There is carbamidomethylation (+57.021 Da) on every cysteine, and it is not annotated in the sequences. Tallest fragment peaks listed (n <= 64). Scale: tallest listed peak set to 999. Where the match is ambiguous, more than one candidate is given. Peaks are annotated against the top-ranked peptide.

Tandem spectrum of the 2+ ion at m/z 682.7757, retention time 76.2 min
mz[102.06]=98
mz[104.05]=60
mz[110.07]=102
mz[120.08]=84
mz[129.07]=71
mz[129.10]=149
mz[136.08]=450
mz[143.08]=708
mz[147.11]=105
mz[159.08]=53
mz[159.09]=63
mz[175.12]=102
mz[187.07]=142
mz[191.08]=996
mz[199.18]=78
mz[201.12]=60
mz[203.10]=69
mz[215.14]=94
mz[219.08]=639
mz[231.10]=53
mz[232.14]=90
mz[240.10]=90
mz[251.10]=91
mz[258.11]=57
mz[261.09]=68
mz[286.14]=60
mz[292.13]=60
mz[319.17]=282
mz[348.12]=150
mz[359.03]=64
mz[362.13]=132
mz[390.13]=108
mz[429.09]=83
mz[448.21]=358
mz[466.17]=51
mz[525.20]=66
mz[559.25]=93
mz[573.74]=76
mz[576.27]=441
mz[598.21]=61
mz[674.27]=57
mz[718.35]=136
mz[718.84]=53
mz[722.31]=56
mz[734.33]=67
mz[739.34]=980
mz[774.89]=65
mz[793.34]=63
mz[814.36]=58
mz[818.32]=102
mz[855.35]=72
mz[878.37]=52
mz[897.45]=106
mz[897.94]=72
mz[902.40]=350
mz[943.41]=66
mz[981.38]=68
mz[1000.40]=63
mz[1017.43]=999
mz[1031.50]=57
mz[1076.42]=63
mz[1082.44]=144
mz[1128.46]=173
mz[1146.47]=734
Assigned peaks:
* 102.06 = imm. E
* 104.05 = imm. M
* 136.08 = imm. Y
* 175.12 = y1
* 191.08 = a2
* 219.08 = b2
* 232.14 = y2
* 240.10 = internal-QE-H2O
* 258.11 = internal-QE
* 261.09 = internal-ME
* 292.13 = internal-YQ
* 319.17 = y3
* 348.12 = b3
* 448.21 = y4
* 559.25 = y5-NH3
* 573.74 = y9++
* 576.27 = y5
* 722.31 = y6-NH3
* 739.34 = y6
* 902.40 = y7
* 1000.40 = y8-NH3
* 1017.43 = y8
* 1128.46 = y9-H2O
* 1146.47 = y9
Rank 1: SMEN(deam)YYQESGR
How sure: 99%
Other candidates: none
Formula: C56H81N15O23S
Theoretical neutral mass: 1363.5350 Da
Intensity explained: 66%
Backbone bonds with an ion: 9 of 10
Precursor neutral mass: 1363.537 Da
Residues whose order the peaks leave open: S1-M2

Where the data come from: Sample origin: Homo sapiens. Experimental condition: material: prostate tissue, FFPE radical prostatectomy; extract: whole cell protein extract, FASP digest; method: super-SILAC spike-in, SAX fractionation, Q Exactive. Proteolysis was carried out with trypsin. Fragmentation used: HCD.